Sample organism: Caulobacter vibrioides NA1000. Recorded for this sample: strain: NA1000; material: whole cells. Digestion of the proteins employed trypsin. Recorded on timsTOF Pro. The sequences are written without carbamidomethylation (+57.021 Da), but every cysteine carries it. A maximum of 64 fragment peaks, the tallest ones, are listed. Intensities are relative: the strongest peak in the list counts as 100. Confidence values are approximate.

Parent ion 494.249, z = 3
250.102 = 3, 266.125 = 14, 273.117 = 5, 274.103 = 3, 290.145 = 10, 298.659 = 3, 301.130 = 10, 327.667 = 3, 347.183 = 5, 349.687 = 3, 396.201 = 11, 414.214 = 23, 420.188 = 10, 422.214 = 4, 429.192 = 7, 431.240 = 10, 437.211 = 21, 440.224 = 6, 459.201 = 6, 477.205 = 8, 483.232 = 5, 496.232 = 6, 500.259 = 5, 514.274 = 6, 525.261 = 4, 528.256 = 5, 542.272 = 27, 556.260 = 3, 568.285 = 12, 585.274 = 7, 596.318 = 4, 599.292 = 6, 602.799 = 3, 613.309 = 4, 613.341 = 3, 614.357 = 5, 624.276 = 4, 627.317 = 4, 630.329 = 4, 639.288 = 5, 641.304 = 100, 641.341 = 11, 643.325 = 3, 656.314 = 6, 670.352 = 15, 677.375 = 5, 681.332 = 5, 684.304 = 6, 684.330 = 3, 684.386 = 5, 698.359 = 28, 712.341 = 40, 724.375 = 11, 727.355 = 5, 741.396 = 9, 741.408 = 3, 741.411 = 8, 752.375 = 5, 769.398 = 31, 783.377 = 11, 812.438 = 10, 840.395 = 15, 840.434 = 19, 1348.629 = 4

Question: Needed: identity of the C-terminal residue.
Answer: Arginine [R].

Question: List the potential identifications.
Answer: LYHQVGAAFGFDR (almost certain, 99%)

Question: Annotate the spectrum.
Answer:
* 290.145 = y2 +DR
* 437.211 = y3 +F
* 641.304 = y5 +FG
* 712.341 = y6 +A
* 783.377 = y7 +A
* 840.395 = y8 +G
* 602.799 = y11 2+ +HQV
* 684.330 = y12 2+ +Y
* 414.214 = b3 +LYH
* 542.272 = b4 +Q
* 641.341 = b5 +V
* 698.359 = b6 +G
* 349.687 = b6 2+
* 769.398 = b7 +A
* 840.434 = b8 +A
* 273.117 = y2-NH3
* 420.188 = y3-NH3
* 477.205 = y4-NH3
* 624.276 = y5-NH3
* 525.261 = y10-H2O 2+
* 396.201 = b3-H2O
* 681.332 = b6-NH3
* 752.375 = b7-NH3
* 514.274 = a4
* 741.408 = a7
* 812.438 = a8
* 266.125 = internal HQ
* 301.130 = internal YH
* 422.214 = internal HQVG
* 528.256 = internal YHQV

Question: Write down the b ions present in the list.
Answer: b3, b4, b5, b6, b7 and b8.